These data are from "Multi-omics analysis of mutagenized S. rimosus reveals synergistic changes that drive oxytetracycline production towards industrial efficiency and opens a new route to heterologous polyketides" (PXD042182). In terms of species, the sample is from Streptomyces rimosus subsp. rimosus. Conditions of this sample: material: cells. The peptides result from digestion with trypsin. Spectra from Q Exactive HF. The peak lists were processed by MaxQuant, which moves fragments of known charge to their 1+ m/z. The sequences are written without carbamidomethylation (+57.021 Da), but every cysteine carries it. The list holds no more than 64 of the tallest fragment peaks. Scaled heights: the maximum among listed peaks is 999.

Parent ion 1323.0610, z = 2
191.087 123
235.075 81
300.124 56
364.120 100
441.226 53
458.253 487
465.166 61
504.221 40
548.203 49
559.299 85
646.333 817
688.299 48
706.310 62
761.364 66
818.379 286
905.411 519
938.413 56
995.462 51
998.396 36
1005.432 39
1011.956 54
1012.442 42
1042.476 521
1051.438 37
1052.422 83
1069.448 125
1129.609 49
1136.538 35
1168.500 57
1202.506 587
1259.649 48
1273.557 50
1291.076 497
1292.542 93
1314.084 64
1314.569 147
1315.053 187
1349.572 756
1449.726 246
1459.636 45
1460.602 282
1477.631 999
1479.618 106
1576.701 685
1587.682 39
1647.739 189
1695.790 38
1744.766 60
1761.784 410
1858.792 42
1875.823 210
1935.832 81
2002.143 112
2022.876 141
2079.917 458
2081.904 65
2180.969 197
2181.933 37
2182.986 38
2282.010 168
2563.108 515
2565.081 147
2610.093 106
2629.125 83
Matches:
1) SM(+15.99)ETTGFNNAVQFCHSGDSTPWR, confident, 99%
Chemical formula: C111H161N33O39S2 | Theoretical neutral mass: 2644.1071 Da | Precursor mass error: +0.1 ppm | Matched intensity: 72% | Bonds covered: 19 of 22 | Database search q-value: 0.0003 | Residues whose order the peaks leave open: S1-M2, P21-R23
Peak annotations: 1477.631 [y12] | 646.333 [y5] | 1349.572 [y11] | 1576.701 [y13] | 1202.506 [y10] | 1042.476 [y9] | 905.411 [y8] | 458.253 [y3] | 2079.917 [y18] | 1761.784 [y15] | 818.379 [y7] | 1460.602 [y12-NH3] | 1875.823 [y16] | 2180.969 [y19] | 1647.739 [y14] | 2282.010 [y20] | 2022.876 [y17] | 364.120 [b3] | 559.299 [y4] | 235.075 [b2] | 761.364 [y6] | 706.310 [b7-CH4SO] | 465.166 [b4] | 1744.766 [y15-NH3] | 1168.500 [b11] | 938.413 [y16²⁺] | 1011.956 [y17²⁺] | 441.226 [y3-NH3] | 548.203 [b5-H2O] | 1459.636 [y12-H2O] | 1858.792 [y16-NH3] | 1005.432 [b10-CH4SO] | 998.396 [b9]